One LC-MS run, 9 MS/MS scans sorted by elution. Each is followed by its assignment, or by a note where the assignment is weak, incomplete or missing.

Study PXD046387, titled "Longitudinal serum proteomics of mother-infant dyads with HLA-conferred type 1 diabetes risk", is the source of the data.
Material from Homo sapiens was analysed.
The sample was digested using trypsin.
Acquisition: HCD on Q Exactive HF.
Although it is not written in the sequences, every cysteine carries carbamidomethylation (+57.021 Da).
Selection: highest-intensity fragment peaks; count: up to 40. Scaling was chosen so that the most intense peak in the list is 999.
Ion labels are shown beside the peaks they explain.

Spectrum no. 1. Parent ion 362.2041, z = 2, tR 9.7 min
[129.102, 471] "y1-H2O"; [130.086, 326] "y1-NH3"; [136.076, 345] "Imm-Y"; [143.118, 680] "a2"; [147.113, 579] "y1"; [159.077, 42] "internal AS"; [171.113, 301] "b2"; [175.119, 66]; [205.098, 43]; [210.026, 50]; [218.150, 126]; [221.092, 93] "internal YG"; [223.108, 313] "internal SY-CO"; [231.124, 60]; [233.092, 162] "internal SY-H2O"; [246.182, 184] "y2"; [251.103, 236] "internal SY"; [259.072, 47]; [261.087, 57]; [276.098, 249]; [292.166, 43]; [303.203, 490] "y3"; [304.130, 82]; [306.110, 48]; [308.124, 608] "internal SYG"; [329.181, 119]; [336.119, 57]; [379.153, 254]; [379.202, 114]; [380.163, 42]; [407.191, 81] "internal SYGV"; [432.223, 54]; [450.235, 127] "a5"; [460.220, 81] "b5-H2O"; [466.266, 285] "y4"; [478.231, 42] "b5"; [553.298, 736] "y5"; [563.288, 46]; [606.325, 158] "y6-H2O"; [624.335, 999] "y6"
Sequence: VASYGVK
Certainty: very strong
Lower-ranked matches: none found
Mods: none; Mass error: -3.6 ppm; Bonds covered: 6 of 6; Observed mass: 722.394 Da; Order not fixed by the main ion series: none

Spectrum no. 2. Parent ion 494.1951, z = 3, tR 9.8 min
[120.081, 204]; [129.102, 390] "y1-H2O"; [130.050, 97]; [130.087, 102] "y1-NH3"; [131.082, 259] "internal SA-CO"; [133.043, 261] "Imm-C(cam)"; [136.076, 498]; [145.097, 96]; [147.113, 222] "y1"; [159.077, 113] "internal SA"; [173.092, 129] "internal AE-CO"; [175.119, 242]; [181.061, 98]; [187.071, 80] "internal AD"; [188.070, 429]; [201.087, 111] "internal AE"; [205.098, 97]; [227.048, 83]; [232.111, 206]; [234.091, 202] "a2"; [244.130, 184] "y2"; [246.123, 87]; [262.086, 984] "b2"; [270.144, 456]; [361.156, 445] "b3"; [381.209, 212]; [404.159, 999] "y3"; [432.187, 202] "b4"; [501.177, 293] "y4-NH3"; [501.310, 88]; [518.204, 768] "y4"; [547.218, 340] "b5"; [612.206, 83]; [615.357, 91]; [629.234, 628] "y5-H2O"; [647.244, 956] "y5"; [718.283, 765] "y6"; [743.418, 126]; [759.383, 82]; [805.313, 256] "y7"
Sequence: TCVADESAENCD[-18.0106]K
Certainty: strong
Lower-ranked matches: none found
Mods: dehydration on D12; Mass error: +1.9 ppm; Bonds covered: 11 of 12; Observed mass: 1479.563 Da; Order not fixed by the main ion series: T1-C2

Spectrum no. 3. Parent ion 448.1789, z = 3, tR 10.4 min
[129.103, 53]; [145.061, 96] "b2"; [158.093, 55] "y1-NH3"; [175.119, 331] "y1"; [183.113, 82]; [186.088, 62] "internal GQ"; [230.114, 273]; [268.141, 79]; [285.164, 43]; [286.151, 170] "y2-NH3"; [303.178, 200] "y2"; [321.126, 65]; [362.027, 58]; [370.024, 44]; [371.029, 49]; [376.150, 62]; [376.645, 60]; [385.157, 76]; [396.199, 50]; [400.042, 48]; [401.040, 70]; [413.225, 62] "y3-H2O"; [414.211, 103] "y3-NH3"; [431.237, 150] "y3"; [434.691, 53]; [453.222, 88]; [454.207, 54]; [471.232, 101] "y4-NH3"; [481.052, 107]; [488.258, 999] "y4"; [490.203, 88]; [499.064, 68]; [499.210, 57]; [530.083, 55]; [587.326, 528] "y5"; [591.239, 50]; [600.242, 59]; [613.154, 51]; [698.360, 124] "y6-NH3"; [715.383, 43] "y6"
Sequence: SGSDEVQVGQQR with an iron(III) ion in place of three protons (+52.911 Da) (unlocalised)
Certainty: strong
Lower-ranked matches: none found
Observed mass: 1341.515 Da

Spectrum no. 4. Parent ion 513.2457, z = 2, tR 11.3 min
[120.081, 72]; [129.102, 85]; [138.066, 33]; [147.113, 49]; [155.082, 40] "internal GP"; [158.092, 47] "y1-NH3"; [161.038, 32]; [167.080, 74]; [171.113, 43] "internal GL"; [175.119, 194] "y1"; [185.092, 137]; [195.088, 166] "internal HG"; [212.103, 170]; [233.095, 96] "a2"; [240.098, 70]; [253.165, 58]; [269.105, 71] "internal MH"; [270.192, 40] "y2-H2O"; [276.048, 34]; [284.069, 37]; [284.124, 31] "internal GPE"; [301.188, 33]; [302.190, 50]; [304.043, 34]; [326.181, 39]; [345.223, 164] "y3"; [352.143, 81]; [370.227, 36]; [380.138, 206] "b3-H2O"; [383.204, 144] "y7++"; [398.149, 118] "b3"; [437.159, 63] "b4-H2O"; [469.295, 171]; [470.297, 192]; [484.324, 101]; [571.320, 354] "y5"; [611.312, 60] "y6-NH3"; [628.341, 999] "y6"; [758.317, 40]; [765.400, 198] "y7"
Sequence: EMHGPEGLR
Certainty: very strong
Lower-ranked matches: none found
Mods: none; Mass error: +0.8 ppm; Bonds covered: 5 of 8; Observed mass: 1024.477 Da; Cleavage: one end was not made by the enzyme; Order not fixed by the main ion series: E1-M2, P5-E6, G7-L8

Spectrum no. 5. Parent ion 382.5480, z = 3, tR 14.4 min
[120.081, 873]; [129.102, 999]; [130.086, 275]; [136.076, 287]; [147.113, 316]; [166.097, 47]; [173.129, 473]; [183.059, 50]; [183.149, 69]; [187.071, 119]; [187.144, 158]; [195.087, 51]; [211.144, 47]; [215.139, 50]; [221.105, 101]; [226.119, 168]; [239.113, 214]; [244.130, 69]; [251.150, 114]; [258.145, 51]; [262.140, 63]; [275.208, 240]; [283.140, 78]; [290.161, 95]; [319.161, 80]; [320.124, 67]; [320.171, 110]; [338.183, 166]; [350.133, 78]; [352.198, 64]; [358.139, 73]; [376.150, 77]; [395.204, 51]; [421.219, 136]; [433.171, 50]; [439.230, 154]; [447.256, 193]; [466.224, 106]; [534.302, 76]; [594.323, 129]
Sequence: unidentified
Observed mass: 1144.622 Da

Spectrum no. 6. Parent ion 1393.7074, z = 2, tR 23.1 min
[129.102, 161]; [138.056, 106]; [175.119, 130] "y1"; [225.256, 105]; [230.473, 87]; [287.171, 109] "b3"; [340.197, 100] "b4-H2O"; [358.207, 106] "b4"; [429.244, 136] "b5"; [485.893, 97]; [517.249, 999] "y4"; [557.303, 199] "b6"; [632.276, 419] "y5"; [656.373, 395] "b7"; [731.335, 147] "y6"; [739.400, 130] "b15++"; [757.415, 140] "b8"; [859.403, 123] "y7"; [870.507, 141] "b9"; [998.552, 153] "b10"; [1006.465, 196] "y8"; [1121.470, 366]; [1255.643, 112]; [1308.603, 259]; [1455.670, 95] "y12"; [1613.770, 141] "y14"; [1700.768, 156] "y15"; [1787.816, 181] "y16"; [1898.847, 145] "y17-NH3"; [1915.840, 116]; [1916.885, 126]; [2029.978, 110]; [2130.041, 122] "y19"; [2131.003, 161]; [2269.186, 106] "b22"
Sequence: TGKAAQVTIQSSGTFSSKFQVDNNNR picked at isotope +1
Certainty: strong
Lower-ranked matches: none found
Mods: none; Bonds covered: 18 of 25; Observed mass: 2785.400 Da (M+1 peak); Order not fixed by the main ion series: T1-K3, G13-T14, S16-K18

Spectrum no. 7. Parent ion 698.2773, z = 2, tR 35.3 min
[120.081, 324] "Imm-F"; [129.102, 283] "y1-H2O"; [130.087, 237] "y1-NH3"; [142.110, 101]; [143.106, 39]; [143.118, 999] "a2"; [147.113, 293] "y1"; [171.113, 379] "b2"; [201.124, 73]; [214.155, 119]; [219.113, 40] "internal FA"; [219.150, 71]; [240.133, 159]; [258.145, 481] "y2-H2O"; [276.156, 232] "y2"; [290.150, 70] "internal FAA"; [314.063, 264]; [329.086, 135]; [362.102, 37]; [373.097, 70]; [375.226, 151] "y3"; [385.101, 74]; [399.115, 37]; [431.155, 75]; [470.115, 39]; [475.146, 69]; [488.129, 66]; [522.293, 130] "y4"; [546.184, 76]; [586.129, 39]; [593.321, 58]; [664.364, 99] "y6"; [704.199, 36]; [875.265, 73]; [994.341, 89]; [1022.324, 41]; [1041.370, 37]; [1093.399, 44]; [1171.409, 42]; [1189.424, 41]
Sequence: AVMDDFAAFVEK with an iron(III) ion in place of three protons (+52.911 Da); the site is not settled
Certainty: strong
Lower-ranked matches: none found
Observed mass: 1394.540 Da

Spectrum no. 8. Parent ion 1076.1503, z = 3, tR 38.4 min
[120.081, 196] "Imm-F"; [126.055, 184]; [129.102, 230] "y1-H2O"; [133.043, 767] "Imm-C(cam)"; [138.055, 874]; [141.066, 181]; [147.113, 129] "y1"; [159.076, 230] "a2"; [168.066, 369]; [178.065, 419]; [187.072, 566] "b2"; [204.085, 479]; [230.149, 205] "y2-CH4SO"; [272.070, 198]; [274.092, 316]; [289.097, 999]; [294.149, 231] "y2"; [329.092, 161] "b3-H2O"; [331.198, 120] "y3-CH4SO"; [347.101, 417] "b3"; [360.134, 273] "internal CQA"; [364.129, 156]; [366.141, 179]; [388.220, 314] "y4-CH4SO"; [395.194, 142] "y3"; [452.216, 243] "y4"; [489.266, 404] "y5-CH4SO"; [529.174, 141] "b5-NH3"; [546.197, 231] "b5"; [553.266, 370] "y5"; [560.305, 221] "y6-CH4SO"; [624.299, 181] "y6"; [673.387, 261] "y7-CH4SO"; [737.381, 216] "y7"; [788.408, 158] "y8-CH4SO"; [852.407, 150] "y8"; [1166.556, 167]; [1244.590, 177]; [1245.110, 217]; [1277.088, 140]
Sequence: GECQAEGVLFFQGDREWFW[+31.9898]DLATGTM[+15.9949]K
Certainty: very weak
Lower-ranked matches: GECQAEGVLFFQGDREW[+31.9898]FWDLATGTM[+15.9949]K, very weak
These differ only in where the modification sits.
Observed mass: 3225.429 Da

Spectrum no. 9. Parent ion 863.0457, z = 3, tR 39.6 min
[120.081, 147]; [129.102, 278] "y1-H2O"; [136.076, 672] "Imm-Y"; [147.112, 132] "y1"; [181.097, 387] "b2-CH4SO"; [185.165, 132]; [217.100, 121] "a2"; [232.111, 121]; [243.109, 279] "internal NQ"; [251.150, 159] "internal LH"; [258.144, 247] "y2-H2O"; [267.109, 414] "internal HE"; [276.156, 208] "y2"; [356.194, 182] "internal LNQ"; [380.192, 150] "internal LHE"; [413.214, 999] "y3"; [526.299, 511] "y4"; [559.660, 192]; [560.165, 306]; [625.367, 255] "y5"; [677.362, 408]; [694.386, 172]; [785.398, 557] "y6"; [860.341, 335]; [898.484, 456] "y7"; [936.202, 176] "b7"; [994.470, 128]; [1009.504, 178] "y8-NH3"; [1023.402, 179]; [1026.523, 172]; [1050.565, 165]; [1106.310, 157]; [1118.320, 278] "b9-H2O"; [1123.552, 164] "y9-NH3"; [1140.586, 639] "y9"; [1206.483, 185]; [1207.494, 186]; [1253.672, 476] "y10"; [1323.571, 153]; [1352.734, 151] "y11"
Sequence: M[+15.9949]PCAEDYLSVVLNQLCVLHEK with an iron(III) ion in place of three protons (+52.911 Da); the site is not settled
Certainty: strong
Lower-ranked matches: none found
Observed mass: 2586.115 Da